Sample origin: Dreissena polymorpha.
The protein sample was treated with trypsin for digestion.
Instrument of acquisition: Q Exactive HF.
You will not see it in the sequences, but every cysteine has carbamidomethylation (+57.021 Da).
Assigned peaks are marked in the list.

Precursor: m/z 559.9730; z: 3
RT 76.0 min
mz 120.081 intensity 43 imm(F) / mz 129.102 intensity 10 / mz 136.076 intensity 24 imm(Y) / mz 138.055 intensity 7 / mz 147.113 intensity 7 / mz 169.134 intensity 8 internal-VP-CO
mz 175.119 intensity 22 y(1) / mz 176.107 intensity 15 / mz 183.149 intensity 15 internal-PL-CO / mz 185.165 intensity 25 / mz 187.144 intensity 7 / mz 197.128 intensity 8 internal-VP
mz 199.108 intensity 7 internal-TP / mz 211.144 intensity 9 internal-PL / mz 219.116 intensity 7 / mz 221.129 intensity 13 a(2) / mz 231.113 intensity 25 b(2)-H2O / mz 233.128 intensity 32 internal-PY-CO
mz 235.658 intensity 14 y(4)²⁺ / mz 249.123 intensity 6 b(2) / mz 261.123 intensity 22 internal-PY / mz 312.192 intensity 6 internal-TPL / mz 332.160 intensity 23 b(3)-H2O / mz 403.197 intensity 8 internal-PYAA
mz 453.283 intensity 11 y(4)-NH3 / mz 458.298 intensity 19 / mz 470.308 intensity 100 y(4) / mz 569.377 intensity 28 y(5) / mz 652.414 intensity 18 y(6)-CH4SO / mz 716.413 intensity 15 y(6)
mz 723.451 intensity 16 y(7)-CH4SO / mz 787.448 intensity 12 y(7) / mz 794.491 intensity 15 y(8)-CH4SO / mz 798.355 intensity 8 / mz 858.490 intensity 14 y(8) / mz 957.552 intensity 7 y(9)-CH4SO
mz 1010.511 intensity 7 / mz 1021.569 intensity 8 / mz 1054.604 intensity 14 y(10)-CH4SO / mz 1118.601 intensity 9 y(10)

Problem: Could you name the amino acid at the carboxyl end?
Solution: Arginine, symbol R.

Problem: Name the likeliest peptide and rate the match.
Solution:
* FTTPLPYAAM[Oxidation]VPVVR: 0.99

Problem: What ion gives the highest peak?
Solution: The peak at m/z 470.308 is assigned to y(4), which represents the last 4 residues (PVVR), charge 1+.

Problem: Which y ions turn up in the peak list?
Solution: y1, y4, y5, y6, y7, y8 and y10.

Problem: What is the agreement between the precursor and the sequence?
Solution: Theory gives m/z 559.9726; the error is then +0.7 ppm.